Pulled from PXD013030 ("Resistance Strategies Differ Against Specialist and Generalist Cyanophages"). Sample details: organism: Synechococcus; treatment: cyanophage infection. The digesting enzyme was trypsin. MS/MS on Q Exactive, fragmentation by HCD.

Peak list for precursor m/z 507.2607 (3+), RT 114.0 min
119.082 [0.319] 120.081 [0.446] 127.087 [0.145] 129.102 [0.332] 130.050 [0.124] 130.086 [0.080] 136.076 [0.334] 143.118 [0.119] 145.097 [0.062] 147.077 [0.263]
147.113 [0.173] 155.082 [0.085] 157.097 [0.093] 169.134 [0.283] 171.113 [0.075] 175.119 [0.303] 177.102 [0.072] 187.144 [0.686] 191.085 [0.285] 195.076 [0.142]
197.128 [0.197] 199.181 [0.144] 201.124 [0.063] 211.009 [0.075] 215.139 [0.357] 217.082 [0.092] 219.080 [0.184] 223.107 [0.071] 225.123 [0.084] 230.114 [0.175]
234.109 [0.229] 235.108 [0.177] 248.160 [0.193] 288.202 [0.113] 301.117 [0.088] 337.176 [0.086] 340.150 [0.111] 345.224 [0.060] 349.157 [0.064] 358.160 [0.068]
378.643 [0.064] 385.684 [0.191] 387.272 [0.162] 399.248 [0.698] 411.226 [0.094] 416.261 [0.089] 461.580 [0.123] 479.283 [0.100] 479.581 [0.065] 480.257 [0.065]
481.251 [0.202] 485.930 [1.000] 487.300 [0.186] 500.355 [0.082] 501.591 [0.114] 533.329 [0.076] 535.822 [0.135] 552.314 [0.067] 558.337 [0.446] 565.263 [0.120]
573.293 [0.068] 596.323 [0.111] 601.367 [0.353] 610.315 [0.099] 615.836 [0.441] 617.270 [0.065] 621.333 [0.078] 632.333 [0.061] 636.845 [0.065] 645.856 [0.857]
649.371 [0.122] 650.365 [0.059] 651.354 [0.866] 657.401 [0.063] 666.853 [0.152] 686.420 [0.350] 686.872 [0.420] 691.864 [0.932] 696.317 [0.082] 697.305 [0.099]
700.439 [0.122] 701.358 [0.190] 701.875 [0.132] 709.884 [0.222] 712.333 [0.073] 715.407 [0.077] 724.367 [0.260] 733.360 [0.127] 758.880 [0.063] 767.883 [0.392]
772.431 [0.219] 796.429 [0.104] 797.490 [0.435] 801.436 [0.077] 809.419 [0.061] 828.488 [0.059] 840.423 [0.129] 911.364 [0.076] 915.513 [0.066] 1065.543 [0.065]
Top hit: M(+15.99)AAC(+57.02)LRDGEIVLR
Reliability: confident, 99%
Alternatives: none close
Chemical formula: C62H110N20O20S2 | Theoretical neutral mass: 1518.7647 Da | Error: -2.9 ppm | Matched intensity: 24% | Bonds covered: 10 of 12 | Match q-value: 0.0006 | Order not fixed by the main ion series: R6-D7, G8-E9
Peak identities:
| m/z | ion |
|---|---|
| 485.930 | p-CH4SO(3+) |
| 651.354 | y11(2+) |
| 615.836 | y10(2+) |
| 686.872 | y12(2+) |
| 686.420 | y6 |
| 175.119 | y1 |
| 191.085 | a2 |
| 219.080 | b2 |
| 387.272 | y3 |
| 535.822 | y9(2+) |
| 501.591 | p-NH3(3+) |
| 288.202 | y2 |
| 479.283 | y8(2+) |
| 155.082 | b2-CH4SO |
| 500.355 | y4 |